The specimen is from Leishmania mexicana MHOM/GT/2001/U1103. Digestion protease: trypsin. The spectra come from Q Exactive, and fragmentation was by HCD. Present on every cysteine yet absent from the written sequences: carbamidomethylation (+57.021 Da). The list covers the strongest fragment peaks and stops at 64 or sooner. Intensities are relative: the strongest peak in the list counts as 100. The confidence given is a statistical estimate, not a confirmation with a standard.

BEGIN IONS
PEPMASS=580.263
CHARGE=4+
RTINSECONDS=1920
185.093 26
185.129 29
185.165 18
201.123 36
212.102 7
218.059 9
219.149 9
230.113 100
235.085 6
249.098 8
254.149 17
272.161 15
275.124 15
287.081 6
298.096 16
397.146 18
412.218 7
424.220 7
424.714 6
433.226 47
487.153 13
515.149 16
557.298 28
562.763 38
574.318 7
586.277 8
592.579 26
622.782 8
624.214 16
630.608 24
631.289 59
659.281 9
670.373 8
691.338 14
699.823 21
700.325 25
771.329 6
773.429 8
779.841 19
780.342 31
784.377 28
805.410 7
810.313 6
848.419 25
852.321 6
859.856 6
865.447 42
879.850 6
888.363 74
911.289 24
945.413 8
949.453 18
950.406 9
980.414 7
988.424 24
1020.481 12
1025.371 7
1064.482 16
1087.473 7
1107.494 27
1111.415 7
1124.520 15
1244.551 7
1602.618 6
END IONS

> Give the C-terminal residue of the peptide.
Arginine, i.e. R.

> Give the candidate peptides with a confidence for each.
SAALSLGCCHHSGDQYGWRR
Estimated probability: 99%

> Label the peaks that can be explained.
185.129,internal-AL
201.123,internal-LS
212.102,b3-18
218.059,internal-GC
230.113,b3
254.149,internal-ALS-18
272.161,internal-ALS
275.124,internal-HH
298.096,internal-CH
397.146,internal-HSGD
412.218,b5-18
424.714,y6-17^2
433.226,y6^2
515.149,internal-GCCH
557.298,y4-17
562.763,y9^2
574.318,y4
592.579,y14^3
622.782,y10-17^2
631.289,y10^2
659.281,y16^3
699.823,y11^2
700.325,y11^2 13C
771.329,y12-17^2
779.841,y12^2
780.342,y12^2 13C
848.419,y6-17
859.856,y13^2
865.447,y6
879.850,y14-17^2
888.363,y14^2
988.424,y16^2
1107.494,y9-17
1124.520,y9
1244.551,y10-17

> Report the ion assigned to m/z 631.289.
What appears at m/z 631.289 is y10^2, namely the last 10 residues (HSGDQYGWRR), charge 2+.